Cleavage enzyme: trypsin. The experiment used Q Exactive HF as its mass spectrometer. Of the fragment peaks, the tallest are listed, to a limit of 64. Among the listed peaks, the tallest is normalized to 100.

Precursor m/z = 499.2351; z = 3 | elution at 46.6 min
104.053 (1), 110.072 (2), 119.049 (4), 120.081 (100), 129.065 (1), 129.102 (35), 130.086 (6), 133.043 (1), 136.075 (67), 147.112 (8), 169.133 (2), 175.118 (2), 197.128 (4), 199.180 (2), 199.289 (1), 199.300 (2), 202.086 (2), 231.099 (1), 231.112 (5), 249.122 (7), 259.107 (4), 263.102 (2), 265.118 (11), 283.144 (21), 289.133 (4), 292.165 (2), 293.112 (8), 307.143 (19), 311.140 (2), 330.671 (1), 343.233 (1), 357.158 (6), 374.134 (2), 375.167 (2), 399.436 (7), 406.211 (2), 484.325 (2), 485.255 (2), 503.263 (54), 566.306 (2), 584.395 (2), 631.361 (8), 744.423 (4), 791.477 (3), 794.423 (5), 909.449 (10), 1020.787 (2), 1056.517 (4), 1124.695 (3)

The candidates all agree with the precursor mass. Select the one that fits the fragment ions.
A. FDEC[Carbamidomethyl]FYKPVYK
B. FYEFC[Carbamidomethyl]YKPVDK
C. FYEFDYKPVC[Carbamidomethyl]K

Option C.

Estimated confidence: 99%
Explained peaks: [(120.081, "Imm-F"), (129.102, "y1-H2O"), (130.086, "y1-NH3"), (133.043, "Imm-C(cam)"), (136.075, "Imm-Y"), (147.112, "y1"), (169.133, "int. PV-CO"), (197.128, "int. PV"), (263.102, "int. FD"), (265.118, "int. YE-CO"), (283.144, "a2"), (289.133, "y2-H2O"), (292.165, "int. YK"), (293.112, "int. YE"), (307.143, "y2"), (311.140, "b2"), (357.158, "int. PVC[Carbamidomethyl]"), (406.211, "y3"), (485.255, "y4-H2O"), (503.263, "y4"), (631.361, "y5"), (794.423, "y6"), (909.449, "y7"), (1056.517, "y8")]